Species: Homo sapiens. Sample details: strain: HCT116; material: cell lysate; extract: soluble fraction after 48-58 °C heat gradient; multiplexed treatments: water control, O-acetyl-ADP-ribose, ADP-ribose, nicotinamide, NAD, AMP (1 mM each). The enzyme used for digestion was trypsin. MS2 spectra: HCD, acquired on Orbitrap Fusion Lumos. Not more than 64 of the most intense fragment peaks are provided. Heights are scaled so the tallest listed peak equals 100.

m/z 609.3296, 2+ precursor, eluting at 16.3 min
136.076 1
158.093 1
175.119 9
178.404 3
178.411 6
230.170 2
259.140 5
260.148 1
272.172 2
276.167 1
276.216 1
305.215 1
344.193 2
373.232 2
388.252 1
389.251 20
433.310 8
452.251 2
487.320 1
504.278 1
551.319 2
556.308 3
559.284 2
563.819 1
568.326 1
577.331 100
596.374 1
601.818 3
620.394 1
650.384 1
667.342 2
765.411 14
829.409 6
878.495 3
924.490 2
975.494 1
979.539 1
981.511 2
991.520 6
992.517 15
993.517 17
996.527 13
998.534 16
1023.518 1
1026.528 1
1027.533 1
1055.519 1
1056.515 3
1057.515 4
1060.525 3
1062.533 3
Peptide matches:
- [+304.2071]-M[+15.9949]VYDITR: almost certain, 99%
Calculated mass: 1216.6446 Da; Mass error: -0.0 ppm; Cleavages seen: 6 of 6; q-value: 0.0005; Protein: Ras-related protein Rab-14 (RAB14, P61106); Position in protein: 89-95; Termini: one end was not made by the enzyme
Explained peaks: 136.076: imm. Y, 158.093: y1-NH3, 175.119: y1, 259.140: y2-NH3, 276.167: y2, 305.215: cleaved tag, 389.251: y3, 452.251: b1, 487.320: b2-CH4SO, 504.278: y4, 551.319: b2, 577.331: prec-CH4SO 2+, 650.384: b3-CH4SO, 667.342: y5, 765.411: b4-CH4SO, 829.409: b4, 878.495: b5-CH4SO, 924.490: b5-H2O, 979.539: b6-CH4SO